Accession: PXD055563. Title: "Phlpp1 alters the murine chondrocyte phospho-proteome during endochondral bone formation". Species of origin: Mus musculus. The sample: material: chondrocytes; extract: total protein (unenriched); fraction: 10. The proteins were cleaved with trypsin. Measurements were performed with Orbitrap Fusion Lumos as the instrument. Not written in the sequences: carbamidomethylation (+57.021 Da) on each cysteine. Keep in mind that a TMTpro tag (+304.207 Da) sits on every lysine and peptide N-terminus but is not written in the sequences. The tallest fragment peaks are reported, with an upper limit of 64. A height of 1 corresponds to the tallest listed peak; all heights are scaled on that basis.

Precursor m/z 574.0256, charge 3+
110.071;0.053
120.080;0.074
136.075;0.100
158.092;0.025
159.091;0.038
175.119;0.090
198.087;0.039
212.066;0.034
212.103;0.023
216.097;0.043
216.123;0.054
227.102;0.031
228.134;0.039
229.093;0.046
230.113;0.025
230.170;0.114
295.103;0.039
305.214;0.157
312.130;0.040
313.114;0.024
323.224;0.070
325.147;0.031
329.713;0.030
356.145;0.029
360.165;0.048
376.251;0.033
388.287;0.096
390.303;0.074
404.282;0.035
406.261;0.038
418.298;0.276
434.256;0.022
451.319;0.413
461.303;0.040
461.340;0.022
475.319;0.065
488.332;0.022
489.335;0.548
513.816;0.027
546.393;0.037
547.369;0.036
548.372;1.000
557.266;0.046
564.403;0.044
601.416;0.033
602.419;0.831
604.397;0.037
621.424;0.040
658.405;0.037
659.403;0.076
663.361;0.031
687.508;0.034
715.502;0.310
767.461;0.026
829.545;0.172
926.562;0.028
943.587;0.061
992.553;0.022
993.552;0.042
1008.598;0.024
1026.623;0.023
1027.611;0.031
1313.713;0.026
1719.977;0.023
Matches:
1. LALLNNTQPK | 0.99
Mods: only the fixed ones
Mass error: +0.6 ppm
Matched intensity: 70%
Bond coverage: 8 of 9
Protein: Superkiller complex protein 3 (Skic3, F8VPK0)
Taxon: Mus musculus
Residues the ladder does not order: T7-Q8
Annotation:
  198.087 int NT-H2O
  212.103 int TQ-H2O
  216.097 int NT
  228.134 int LN
  229.093 int NN
  230.113 int TQ
  305.214 tag ion
  390.303 a1
  418.298 b1
  451.319 y1
  461.340 a2
  489.335 b2
  548.372 y2
  602.419 b3
  659.403 y3-NH3
  687.508 a4
  715.502 b4
  829.545 b5
  926.562 b6-NH3
  943.587 b6
  1026.623 b7-H2O
  1027.611 b7-NH3